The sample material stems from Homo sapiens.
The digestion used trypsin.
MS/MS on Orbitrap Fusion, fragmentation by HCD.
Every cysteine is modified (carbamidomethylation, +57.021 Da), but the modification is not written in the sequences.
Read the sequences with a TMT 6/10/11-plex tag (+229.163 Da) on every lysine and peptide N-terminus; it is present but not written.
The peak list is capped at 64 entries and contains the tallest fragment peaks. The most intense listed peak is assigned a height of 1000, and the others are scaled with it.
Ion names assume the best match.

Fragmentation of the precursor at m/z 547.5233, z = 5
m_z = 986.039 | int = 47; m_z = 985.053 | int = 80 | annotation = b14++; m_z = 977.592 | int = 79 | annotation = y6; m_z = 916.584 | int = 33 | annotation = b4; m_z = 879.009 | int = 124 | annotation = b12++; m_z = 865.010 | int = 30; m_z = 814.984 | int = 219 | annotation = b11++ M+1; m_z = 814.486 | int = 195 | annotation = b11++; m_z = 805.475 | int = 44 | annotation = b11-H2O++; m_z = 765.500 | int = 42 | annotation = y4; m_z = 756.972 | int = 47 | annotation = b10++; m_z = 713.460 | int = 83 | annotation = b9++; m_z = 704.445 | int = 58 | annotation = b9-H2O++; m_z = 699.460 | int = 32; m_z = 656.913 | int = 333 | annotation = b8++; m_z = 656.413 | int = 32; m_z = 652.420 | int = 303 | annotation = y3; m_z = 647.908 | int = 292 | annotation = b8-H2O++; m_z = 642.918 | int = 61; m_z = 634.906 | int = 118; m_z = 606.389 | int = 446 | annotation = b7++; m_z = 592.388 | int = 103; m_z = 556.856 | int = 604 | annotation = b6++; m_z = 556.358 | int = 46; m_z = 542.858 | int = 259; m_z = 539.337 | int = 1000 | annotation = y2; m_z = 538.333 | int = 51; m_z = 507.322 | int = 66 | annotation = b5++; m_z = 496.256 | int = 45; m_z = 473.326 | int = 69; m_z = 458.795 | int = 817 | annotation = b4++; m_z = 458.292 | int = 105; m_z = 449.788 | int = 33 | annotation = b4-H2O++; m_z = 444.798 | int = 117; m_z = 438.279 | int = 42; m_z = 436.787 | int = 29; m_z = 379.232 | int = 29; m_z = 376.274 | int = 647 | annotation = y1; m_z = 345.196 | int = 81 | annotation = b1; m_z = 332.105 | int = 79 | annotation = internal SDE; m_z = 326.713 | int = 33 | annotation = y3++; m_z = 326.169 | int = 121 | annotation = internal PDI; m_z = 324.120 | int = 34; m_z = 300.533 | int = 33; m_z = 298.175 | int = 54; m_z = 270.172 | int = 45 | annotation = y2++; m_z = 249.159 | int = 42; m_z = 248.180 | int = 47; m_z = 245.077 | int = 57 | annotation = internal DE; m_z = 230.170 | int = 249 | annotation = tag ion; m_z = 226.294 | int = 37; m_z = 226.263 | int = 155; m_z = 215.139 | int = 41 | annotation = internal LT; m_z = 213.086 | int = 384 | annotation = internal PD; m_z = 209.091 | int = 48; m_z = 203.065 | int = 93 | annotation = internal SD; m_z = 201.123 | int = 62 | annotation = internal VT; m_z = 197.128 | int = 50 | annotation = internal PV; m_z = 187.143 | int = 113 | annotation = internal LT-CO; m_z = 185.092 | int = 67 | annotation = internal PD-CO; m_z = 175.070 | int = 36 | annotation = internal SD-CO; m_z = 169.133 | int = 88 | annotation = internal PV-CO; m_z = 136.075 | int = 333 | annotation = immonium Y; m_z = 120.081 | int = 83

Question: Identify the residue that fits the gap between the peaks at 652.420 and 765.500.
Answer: The gap amounts to 113.080; the matching residue is leucine or isoleucine (L/I) at residue mass 113.084.

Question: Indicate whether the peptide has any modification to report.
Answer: None to report.

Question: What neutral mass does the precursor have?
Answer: By the relation M = (m/z − 1.00728) × 5, M is 2732.580 Da.

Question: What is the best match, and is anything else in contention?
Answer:
  DLTKPVVTISDEPDILYK 99%

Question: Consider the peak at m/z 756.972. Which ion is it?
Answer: The ion b10++ accounts for m/z 756.972: the first 10 residues (DLTKPVVTIS), charge 2+.